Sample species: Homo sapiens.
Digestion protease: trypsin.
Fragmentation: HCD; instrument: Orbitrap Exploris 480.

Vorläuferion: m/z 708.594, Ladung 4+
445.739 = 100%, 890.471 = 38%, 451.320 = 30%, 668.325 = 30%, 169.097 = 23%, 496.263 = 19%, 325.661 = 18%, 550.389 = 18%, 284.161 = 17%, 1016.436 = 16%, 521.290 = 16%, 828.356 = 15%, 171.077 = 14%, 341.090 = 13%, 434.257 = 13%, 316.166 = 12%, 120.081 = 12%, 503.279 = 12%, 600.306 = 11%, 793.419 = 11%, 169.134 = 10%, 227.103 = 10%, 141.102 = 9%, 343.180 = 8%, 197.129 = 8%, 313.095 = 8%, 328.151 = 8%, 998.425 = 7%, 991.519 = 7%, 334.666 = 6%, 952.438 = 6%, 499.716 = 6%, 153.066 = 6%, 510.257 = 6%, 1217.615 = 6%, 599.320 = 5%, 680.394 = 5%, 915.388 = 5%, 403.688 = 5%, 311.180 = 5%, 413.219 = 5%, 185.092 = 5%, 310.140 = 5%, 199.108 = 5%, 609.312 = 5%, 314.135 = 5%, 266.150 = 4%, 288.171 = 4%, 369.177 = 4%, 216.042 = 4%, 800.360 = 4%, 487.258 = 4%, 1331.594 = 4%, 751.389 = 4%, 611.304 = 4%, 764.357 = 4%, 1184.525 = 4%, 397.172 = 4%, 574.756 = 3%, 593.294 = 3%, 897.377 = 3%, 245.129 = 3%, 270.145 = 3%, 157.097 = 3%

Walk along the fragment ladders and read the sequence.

A precursor at m/z 708.594 with charge 4+ means a neutral mass of 2830.347 Da.

y ions, from the C-terminus, starting at water plus a proton (19.018):
y1 451.320: +432.302 = K(+304.21)
y2 550.389: +99.069 = V
y3 793.419: +243.030 = Y(+79.97)
y4 890.471: +97.052 = P
y5 991.519: +101.048 = T
y7 1217.615: +226.096 = a gap, perhaps E + P
Remainder from the last y ion to MH+: 1613.74 = a stretch of undetermined residues

b-ion ladder, read starting at the N-terminus, from a single proton (1.007):
b1 434.257: +433.250 = E with the terminal +304.21
b2 521.290: +87.033 = S
b3 668.325: +147.035 = M(+15.99)
b4 828.356: +160.031 = C(+57.02)
b5 915.388: +87.032 = S
b6 1016.436: +101.048 = T
b8 1184.525: +168.089 = a gap, perhaps A + P
b9 1331.594: +147.069 = F

The complement of y 1217.615 lies 283.15 from b 1331.594: a stretch of undetermined residues

From these steps alone: (+304.21)-ESM(+15.99)C(+57.02)ST{168.089}F{283.15}{226.096}TPY(+79.97)VK(+304.21).

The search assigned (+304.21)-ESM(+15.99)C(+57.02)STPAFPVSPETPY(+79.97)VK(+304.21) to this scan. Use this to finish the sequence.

168.089: PA, 168.090 by calculation
283.15: PVS, 283.153 by calculation
226.096: PE, 226.095 by calculation
The whole peptide comes to 2830.346 Da, against 2830.347 measured.

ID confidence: confident, 99%
Annotation:
- imm. F, 120.08
- internal-PA-CO, 141.10
- internal-SP-CO, 157.10
- internal-PA, 169.10
- internal-PV-CO, 169.13
- internal-SP, 185.09
- internal-PV, 197.13
- internal-TP, 199.11
- imm. Y(ph), 216.04
- internal-PE, 227.10
- internal-FP, 245.13
- internal-PVS-H2O, 266.15
- internal-TPA, 270.15
- internal-PVS, 284.16
- internal-PET-H2O, 310.14
- internal-PY(+79.97)-CO, 313.10
- internal-SPE, 314.14
- internal-PAF, 316.17
- internal-PET, 328.15
- internal-PY(+79.97), 341.09
- internal-PAFP, 413.22
- b1, 434.26
- y4^2, 445.74
- y1, 451.32
- y5-H2O^2, 487.26
- y5^2, 496.26
- b2-H2O, 503.28
- internal-PVSPE, 510.26
- b2, 521.29
- y2, 550.39
- internal-PAFPVS, 599.32
- y7-H2O^2, 600.31
- y7^2, 609.31
- internal-PVSPET, 611.30
- b3, 668.33
- b4-CH4SO, 764.36
- y3, 793.42
- a4, 800.36
- b4, 828.36
- y4, 890.47
- b5-H2O, 897.38
- b5, 915.39
- b6-CH4SO, 952.44
- y5, 991.52
- b6-H2O, 998.43
- b6, 1016.44
- b8, 1184.53
- y7, 1217.62
- b9, 1331.59